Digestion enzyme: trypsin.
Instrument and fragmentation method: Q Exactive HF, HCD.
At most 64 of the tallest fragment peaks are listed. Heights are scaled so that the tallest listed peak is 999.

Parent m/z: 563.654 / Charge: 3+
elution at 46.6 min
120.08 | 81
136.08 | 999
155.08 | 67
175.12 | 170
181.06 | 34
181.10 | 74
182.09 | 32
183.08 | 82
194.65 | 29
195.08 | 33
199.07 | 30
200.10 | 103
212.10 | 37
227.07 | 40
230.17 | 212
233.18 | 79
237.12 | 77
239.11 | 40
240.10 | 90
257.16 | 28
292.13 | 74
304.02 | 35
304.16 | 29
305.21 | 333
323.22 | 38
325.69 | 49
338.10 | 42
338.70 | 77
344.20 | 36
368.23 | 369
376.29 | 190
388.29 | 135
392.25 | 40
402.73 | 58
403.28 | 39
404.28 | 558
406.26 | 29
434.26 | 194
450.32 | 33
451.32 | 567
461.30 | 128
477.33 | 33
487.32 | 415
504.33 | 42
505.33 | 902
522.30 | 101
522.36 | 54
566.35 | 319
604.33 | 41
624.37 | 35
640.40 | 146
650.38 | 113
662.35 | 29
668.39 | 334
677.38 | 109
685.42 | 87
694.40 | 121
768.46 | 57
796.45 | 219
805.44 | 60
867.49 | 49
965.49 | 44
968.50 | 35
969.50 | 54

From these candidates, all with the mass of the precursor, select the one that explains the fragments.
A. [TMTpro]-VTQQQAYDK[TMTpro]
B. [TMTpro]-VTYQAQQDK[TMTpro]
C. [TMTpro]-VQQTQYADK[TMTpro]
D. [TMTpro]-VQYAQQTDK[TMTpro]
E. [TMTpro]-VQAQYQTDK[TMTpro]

Option: B; peptide: [TMTpro]-VTYQAQQDK[TMTpro]. For the b and y ions, the match counts are 4 for A, 8 for B, 3 for C, 3 for D and 3 for E.

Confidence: 99%
Peak annotations: 136.08 = Imm-Y | 505.33 = b2 | 451.32 = y1 | 404.28 = b1 | 487.32 = b2-H2O | 668.39 = b3 | 305.21 = cleaved tag | 566.35 = y2 | 796.45 = b4 | 376.29 = a1 | 640.40 = a3 | 694.40 = y3 | 650.38 = b3-H2O | 677.38 = y3-NH3 | 200.10 = internal-QA | 338.70 = y3-H2O 2+ | 292.13 = internal-YQ | 805.44 = y4-NH3 | 402.73 = y4-H2O 2+ | 768.46 = a4 | 867.49 = b5 | 477.33 = a2